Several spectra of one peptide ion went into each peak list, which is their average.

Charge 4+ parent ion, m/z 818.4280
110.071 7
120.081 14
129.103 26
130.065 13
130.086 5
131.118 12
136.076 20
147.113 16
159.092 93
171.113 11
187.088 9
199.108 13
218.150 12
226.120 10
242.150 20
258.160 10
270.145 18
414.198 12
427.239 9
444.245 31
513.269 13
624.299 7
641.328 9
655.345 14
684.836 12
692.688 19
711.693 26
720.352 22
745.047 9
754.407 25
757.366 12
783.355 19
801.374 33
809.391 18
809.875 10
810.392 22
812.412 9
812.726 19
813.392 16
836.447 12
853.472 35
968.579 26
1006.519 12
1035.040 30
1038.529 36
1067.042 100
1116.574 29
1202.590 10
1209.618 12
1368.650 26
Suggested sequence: LQNADLVVWVGPEMEAFM[+15.9949]QKPVSKLPEAK
How sure: 55%
Other candidates: LQNADLVVWVGPEM[+15.9949]EAFMQKPVSKLPEAK, 35%
What each peak is (top candidate):
imm F 120.081
y(1)-H2O 129.103
y(1)-NH3 130.086
y(1) 147.113
imm W 159.092
y(2) 218.150
b(2) 242.150
y(7)+++ 258.160
internal NADL 414.198
y(4) 444.245
b(6) 655.345
y(18)+++ 692.688
y(19)+++ 711.693
b(7) 754.407
b(8)-NH3 836.447
b(8) 853.472
y(9) 968.579
y(18)-CH4SO++ 1006.519
y(19)-CH4SO++ 1035.040
y(18)++ 1038.529
y(19)++ 1067.042
y(20)++ 1116.574
y(21)++ 1209.618

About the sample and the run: Taxonomy: Escherichia coli. The data were collected using HCD fragmentation.